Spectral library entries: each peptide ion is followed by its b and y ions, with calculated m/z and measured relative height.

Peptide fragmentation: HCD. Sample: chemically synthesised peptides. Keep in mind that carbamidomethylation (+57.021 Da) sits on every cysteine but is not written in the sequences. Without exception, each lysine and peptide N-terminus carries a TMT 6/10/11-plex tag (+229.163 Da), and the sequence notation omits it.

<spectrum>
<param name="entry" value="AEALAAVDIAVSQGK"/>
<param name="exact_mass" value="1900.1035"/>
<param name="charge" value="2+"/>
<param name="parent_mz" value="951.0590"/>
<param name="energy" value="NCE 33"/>
<peak_mz>301.207 376.276 430.250 433.297 501.287 561.356 614.371 648.388 685.408 747.456 756.445 818.493 855.514 931.577 970.541 1046.604 1083.625 1145.673 1154.662 1216.710 1253.730 1287.747 1340.762 1400.831 1468.821 1471.868 1600.911</peak_mz>
<h>41 48 79 66 90 34 100 94 98 39 80 51 47 53 73 43 23 28 21 31 14 31 5 11 2 8 4</h>
<ion>"b1" "y1" "b2" "y2" "b3" "y3" "b4" "y4" "b5" "y5" "b6" "y6" "b7" "y7" "b8" "y8" "b9" "y9" "b10" "y10" "b11" "y11" "b12" "y12" "b13" "y13" "y14"</ion>
</spectrum>

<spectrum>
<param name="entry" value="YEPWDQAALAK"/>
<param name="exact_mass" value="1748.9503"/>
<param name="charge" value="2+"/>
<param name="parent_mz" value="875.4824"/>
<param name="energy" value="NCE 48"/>
<peak_mz>376.276 393.234 447.313 522.276 560.397 619.329 631.434 702.471 805.408 830.530 920.435 1048.494 1119.531</peak_mz>
<h>47 100 30 61 11 9 8 5 3 2 20 4 2</h>
<ion>"y1" "b1" "y2" "b2" "y3" "b3" "y4" "y5" "b4" "y6" "b5" "b6" "b7"</ion>
</spectrum>

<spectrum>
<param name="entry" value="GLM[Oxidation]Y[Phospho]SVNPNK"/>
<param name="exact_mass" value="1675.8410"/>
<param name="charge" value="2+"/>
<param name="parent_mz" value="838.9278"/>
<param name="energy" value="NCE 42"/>
<peak_mz>287.192 376.276 400.276 490.319 547.311 587.371 701.414 800.483 877.373 887.515 1090.484 1130.544</peak_mz>
<h>58 55 49 11 5 100 29 9 4 5 4 2</h>
<ion>"b1" "y1" "b2" "y2" "b3" "y3" "y4" "y5" "b5" "y6" "b7" "y7"</ion>
</spectrum>

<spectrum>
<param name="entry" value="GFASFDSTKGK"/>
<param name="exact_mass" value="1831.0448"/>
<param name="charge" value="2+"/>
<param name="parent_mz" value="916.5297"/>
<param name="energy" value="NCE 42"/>
<peak_mz>287.192 376.276 433.297 434.260 489.821 505.297 547.335 592.329 739.398 790.555 854.425 891.603 941.457 978.635 1093.662 1240.730 1327.762 1398.799 1399.762</peak_mz>
<h>100 60 62 99 26 70 7 54 17 28 95 18 20 67 14 12 9 9 10</h>
<ion>"b1" "y1" "y2" "b2" "y5(2+)" "b3" "y6(2+)" "b4" "b5" "y3" "b6" "y4" "b7" "y5" "y6" "y7" "y8" "y9" "b9"</ion>
</spectrum>

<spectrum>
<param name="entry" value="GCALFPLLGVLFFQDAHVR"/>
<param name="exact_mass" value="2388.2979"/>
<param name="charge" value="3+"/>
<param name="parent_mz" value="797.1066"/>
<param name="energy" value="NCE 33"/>
<peak_mz>175.119 274.187 363.188 411.246 436.722 447.222 482.283 510.257 518.259 566.799 597.310 631.344 725.369 778.412 872.437 875.465 936.530 988.549 1019.506 1101.633 1132.590 1158.654 1231.658 1257.723 1288.680 1370.807 1401.764 1514.848 1611.901</peak_mz>
<h>11 4 1 5 3 2 22 3 12 3 9 47 15 100 29 2 3 28 41 5 30 15 5 5 26 2 8 2 3</h>
<ion>"y1" "y2" "y6(2+)" "y3" "y7(2+)" "b2" "y4" "y8(2+)" "b3" "y9(2+)" "y5" "b4" "y6" "b5" "y7" "b6" "y16(2+)" "b7" "y8" "b8" "y9" "b9" "y10" "b10" "y11" "b11" "y12" "y13" "y14"</ion>
</spectrum>

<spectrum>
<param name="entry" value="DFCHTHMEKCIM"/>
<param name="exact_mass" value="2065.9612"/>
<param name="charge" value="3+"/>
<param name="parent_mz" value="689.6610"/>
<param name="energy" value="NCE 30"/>
<peak_mz>150.058 345.197 395.181 445.705 492.266 514.234 579.755 589.290 639.814 644.276 652.296 708.343 780.431 789.355 822.905 861.893 890.403 909.474 1040.514 1177.573 1278.621</peak_mz>
<h>5 60 40 60 15 90 35 100 25 30 80 10 45 55 5 5 45 70 80 25 5</h>
<ion>"y1" "b1" "b4(2+)" "b5(2+)" "b2" "b6(2+)" "b7(2+)" "y7(2+)" "y8(2+)" "b8(2+)" "b3" "y9(2+)" "y4" "b4" "b9(2+)" "y11(2+)" "b5" "y5" "y6" "y7" "y8"</ion>
</spectrum>

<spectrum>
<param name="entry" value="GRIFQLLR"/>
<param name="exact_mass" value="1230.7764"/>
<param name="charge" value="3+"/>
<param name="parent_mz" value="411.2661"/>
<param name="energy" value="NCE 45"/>
<peak_mz>175.119 222.150 278.692 287.192 288.203 352.226 416.256 443.293 529.346 556.377 676.414 703.445 789.498 831.504</peak_mz>
<h>100 34 4 20 19 13 15 5 16 1 23 6 9 4</h>
<ion>"y1" "b2(2+)" "b3(2+)" "b1" "y2" "b4(2+)" "b5(2+)" "b2" "y4" "b3" "y5" "b4" "y6" "b5"</ion>
</spectrum>